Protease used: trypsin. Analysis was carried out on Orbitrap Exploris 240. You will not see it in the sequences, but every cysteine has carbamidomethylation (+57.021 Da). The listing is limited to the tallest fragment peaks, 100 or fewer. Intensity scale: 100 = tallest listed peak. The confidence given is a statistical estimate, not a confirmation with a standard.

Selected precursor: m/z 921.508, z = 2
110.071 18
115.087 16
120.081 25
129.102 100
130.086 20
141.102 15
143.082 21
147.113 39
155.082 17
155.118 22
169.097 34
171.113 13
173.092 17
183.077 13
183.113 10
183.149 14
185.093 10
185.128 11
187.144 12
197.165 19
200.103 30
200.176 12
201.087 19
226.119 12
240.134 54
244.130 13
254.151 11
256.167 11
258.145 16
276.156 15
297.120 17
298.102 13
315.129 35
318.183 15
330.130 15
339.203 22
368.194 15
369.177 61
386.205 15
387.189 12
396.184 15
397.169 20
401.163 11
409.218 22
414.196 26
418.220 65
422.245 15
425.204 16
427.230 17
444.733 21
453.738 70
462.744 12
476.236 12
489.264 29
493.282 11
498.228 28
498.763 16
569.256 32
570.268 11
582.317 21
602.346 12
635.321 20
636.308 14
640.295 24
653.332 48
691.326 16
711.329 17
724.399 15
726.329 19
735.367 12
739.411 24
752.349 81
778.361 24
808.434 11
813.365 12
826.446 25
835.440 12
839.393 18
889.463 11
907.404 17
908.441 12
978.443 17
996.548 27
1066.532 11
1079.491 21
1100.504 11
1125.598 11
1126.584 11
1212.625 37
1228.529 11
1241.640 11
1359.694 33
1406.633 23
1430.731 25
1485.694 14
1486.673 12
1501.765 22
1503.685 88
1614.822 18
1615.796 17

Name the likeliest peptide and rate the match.
KVLAAFSEGLSHLDNLK
Probability correct: 99%

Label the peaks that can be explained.
y1-H2O: 129.102
y1: 147.113
y11: 1212.625
y12: 1359.694
y4: 489.264
y9: 996.548
imm(F): 120.081
y13: 1430.731
y7: 826.446
y6: 739.411
y14: 1501.765
y1-NH3: 130.086
imm(H): 110.071
y5: 602.346
a2: 200.176
y10: 1125.598
y7-H2O: 808.434
Probable co-eluting peptide: QADVPAAVTAAAATTPAAEEAAAQPPTETAESSQAEEK (4+), giving b2 200.103, y2 276.156, b3 315.129, b4 414.196, y4 476.236, y6 691.326, y7 778.361, y8 907.404, y9 978.443, y10 1079.491, y13 1406.633, y14 1503.685